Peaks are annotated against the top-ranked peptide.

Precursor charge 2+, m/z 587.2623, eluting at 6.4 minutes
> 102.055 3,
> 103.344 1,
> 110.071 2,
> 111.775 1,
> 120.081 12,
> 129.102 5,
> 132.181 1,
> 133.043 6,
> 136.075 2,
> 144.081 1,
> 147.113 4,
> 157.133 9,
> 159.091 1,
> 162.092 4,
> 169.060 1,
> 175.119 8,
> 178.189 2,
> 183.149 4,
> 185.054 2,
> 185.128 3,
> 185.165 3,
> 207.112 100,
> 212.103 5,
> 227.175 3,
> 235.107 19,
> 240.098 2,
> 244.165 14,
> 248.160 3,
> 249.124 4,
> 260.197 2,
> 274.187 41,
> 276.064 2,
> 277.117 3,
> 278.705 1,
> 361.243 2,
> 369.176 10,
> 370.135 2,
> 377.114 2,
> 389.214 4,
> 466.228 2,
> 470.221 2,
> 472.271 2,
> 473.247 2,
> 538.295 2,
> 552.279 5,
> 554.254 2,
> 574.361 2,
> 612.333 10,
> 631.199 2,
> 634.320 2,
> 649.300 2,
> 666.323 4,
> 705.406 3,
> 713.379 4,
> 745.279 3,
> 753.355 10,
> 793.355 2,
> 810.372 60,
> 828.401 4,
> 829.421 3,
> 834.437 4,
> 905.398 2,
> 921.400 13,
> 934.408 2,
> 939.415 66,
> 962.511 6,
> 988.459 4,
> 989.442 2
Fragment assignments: 102.055: imm(E), 120.081: imm(F), 136.075: imm(Y), 175.119: y1, 207.112: a2, 235.107: b2, 249.124: int. FE-CO, 274.187: y2, 277.117: int. FE, 389.214: y3, 552.279: y4, 649.300: y5-NH3, 666.323: y5, 753.355: y6, 793.355: y7-NH3, 810.372: y7, 921.400: y8-H2O, 939.415: y8
Candidate peptides:
- SFEGSNYDVR | 0.99
Calculated mass: 1172.5098 Da
Mass error: +0.2 ppm
Matched intensity: 69%
Bond coverage: 8 of 9
Precursor neutral mass: 1172.510 Da

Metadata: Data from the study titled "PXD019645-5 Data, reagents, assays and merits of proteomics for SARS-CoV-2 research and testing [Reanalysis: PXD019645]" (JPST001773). Peptides were produced with trypsin as the protease. The peptides were measured on Orbitrap Fusion Lumos.